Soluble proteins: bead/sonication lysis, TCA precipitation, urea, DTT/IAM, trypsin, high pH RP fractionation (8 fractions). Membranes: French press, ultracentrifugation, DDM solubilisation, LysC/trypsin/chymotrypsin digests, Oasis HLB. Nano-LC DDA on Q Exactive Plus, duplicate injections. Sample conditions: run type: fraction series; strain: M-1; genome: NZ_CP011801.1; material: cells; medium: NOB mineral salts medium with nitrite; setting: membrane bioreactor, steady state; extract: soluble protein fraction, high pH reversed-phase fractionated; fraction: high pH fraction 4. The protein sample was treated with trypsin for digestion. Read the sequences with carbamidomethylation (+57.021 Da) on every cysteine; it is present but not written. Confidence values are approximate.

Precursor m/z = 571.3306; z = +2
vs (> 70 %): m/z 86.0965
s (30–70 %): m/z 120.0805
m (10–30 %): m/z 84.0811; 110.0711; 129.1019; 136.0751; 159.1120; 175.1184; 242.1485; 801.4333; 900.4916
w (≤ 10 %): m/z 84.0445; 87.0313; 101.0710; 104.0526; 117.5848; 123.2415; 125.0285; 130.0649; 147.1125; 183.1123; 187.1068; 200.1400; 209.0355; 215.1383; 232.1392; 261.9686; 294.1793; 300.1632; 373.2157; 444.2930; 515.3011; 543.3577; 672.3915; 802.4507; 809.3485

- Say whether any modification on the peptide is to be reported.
  No modification to report.

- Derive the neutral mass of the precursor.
  1140.647 Da, the result of (m/z minus 1.00728) times 2.

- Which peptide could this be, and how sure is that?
    AGIVEEVLVGR: 99%

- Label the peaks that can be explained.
  84.04 -> imm E-H2O, 86.10 -> imm L/I, 101.07 -> a2, 175.12 -> y1, 232.14 -> y2, 242.15 -> b3, 444.29 -> y4, 543.36 -> y5, 672.39 -> y6, 801.43 -> y7

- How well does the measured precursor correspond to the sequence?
  Computed m/z 571.3324, giving -3.2 ppm error.

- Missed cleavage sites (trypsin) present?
  The peptide contains none.